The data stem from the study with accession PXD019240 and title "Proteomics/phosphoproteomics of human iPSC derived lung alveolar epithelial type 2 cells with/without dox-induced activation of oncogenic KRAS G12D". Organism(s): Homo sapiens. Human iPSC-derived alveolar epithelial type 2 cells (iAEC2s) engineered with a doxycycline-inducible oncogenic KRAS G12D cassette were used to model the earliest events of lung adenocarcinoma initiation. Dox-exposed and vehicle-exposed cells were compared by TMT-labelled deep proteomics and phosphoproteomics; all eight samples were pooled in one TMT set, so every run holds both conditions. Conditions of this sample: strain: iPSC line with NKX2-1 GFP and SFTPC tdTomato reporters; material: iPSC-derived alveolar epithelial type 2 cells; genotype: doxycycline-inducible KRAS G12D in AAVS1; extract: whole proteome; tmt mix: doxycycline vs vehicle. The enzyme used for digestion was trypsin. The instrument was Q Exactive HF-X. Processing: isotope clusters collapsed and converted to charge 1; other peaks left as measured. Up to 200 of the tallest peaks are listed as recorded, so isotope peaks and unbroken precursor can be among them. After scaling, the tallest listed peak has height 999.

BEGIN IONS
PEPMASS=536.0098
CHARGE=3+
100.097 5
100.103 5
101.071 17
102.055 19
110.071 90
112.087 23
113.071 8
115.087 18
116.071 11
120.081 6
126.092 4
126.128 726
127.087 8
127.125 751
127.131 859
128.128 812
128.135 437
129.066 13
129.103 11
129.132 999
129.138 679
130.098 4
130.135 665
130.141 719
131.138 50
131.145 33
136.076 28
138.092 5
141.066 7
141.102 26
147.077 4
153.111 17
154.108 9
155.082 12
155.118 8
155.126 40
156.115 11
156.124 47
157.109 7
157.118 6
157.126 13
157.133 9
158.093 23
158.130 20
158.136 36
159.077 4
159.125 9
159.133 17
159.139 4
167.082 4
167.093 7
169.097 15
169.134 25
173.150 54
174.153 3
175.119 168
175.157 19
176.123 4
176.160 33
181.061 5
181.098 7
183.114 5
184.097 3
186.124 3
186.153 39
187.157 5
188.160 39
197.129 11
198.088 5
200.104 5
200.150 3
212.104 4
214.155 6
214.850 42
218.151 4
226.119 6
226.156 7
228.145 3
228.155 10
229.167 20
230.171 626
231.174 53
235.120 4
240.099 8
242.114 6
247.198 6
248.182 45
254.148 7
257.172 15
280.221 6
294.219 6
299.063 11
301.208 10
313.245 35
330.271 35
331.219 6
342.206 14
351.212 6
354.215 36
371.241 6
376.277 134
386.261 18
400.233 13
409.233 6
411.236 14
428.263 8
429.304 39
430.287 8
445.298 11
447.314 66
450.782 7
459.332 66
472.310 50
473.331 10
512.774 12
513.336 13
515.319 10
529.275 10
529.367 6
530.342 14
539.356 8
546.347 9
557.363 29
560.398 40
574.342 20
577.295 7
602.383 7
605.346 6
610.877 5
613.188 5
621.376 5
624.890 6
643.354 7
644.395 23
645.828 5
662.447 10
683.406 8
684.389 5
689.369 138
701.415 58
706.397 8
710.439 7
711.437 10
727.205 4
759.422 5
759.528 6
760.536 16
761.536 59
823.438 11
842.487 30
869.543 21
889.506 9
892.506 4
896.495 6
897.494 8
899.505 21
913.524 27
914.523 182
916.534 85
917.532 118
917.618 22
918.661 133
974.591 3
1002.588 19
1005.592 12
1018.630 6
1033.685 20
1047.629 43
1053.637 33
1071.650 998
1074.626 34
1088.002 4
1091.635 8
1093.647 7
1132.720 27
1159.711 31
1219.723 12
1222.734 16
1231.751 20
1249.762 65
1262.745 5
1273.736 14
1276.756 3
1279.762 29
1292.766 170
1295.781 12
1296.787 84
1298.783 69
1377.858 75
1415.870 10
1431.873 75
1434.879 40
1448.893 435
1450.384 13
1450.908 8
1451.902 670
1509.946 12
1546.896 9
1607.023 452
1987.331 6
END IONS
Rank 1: K(+229.16)SEDK(+229.16)LAK(+229.16)
Match probability: 75%
Alternatives: (+229.16)-KSEDK(+229.16)LAK(+229.16) [15%]
Too few site-determining ions to place the modification firmly.
Fragment assignments (best match): 129.13 tag reporter, 127.13 tag reporter, 128.13 tag reporter, 127.13 tag reporter, 126.13 tag reporter, 130.14 tag reporter, 129.14 tag reporter, 130.14 tag reporter, 230.17 tag ion, 128.14 tag reporter, 689.37 b4, 376.28 y1, 447.31 y2, 459.33 y4(2+), 231.17 tag ion 13C, 131.14 tag reporter, 560.40 y3, 429.30 y2-18, 330.27 a1, 131.15 tag reporter, 1159.71 b6, 574.34 b3, 102.06 imm. E, 445.30 b2, 546.35 a3, 430.29 y2-17